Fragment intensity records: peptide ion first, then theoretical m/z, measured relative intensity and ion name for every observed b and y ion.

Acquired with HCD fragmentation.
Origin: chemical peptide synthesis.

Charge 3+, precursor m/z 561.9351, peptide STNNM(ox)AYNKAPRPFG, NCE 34
189.087	21	b2
223.108	3	y2
287.161	4	y5²⁺
320.160	11	y3
386.727	3	y7²⁺
443.748	2	y8²⁺
476.262	5	y4
525.280	6	y9²⁺
560.799	9	y10²⁺
573.314	100	y5
634.316	10	y11²⁺
644.352	53	y6
682.822	5	b12²⁺
691.338	12	y12²⁺
748.359	26	y13²⁺
772.446	15	y7
886.489	20	y8
1049.553	13	y9
1120.590	11	y10

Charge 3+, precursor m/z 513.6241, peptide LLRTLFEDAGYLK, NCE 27
147.113	15	y1
192.142	1	b3²⁺
227.175	8	b2
242.666	2	b4²⁺
260.197	20	y2
276.163	6	y5²⁺
299.208	10	b5²⁺
333.676	5	y6²⁺
372.742	11	b6²⁺
383.277	8	b3
398.198	2	y7²⁺
423.260	21	y3
437.263	11	b7²⁺
471.732	12	y8²⁺
480.282	57	y4
484.324	14	b4
494.777	18	b8²⁺
551.319	50	y5
558.806	1	b10²⁺
597.408	90	b5
640.338	1	b11²⁺
656.848	43	y11²⁺
666.346	100	y6
713.390	40	y12²⁺
744.477	51	b6
795.388	61	y7
873.519	11	b7
942.457	16	y8
988.546	8	b8
1055.541	1	y9
1116.605	2	b10
1279.668	2	b11

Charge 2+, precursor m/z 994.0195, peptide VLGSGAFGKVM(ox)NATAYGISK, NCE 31
147.113	48	y1
234.145	100	y2
404.250	47	y4
485.272	25	b6
567.314	83	y5
638.351	39	y6
751.887	35	y14²⁺
820.909	24	b17²⁺
859.433	42	y17²⁺
887.943	75	y18²⁺
916.525	35	b10
924.479	25	y9
944.485	53	y19²⁺
1071.514	48	y10
1170.582	35	y11
1355.699	55	y13
1502.767	36	y14

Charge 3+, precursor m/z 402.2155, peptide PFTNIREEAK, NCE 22
147.113	8	y1
218.150	20	y2
245.128	8	b2
316.672	1	y5²⁺
346.176	1	b3
347.193	1	y3
365.206	1	b6²⁺
429.727	2	b7²⁺
430.235	4	y7²⁺
460.219	1	b4
480.759	61	y8²⁺
494.248	34	b8²⁺
529.767	9	b9²⁺
554.293	100	y9²⁺
573.303	1	b5
632.336	1	y5

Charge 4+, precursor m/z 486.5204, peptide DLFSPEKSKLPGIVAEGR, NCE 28
175.119	2	y1
216.614	6	y4²⁺
229.118	28	b2
232.140	20	y2
266.148	13	y5²⁺
361.183	32	y3
376.187	14	b3
399.727	26	y8²⁺
432.220	100	y4
456.269	3	y9²⁺
463.219	10	b4
494.288	58	y14³⁺
520.317	1	y10²⁺
523.298	23	y15³⁺
531.289	34	y5
563.833	3	y11²⁺
572.321	95	y16³⁺
573.314	5	b10²⁺
610.016	2	y17³⁺
627.880	5	y12²⁺
644.373	2	y6
650.351	12	b12²⁺
692.401	2	y13²⁺
701.394	4	y7
706.893	17	b13²⁺
740.928	19	y14²⁺
756.427	4	b14²⁺
784.444	2	y15²⁺
791.946	1	b15²⁺
798.447	9	y8
904.441	1	b8
911.531	1	y9
1032.536	1	b9
1039.626	1	y10
1145.620	1	b10

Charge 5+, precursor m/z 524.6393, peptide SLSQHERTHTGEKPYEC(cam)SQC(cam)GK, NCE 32
147.113	15	y1
201.123	63	b2
204.134	28	y2
288.155	2	b3
290.131	3	y5²⁺
359.513	2	b9³⁺
364.165	61	y3
370.147	10	y6²⁺
416.214	3	b4
455.216	7	b12³⁺
470.236	7	b8²⁺
492.223	22	y4
515.222	6	y13³⁺
530.266	8	b14³⁺
538.765	29	b9²⁺
564.726	23	y9²⁺
579.255	92	y5
627.634	14	b16³⁺
628.774	8	y10²⁺
646.625	11	y16³⁺
680.978	9	b17³⁺
682.315	8	b6
682.321	8	b12²⁺
689.639	30	y17³⁺
709.989	9	b18³⁺
721.806	21	y12²⁺
735.325	100	y18³⁺
739.286	43	y6
746.369	6	b13²⁺
772.329	35	y13²⁺
778.011	9	y19³⁺
807.022	6	y20³⁺
868.329	20	y7
1031.392	7	y8
1128.445	18	y9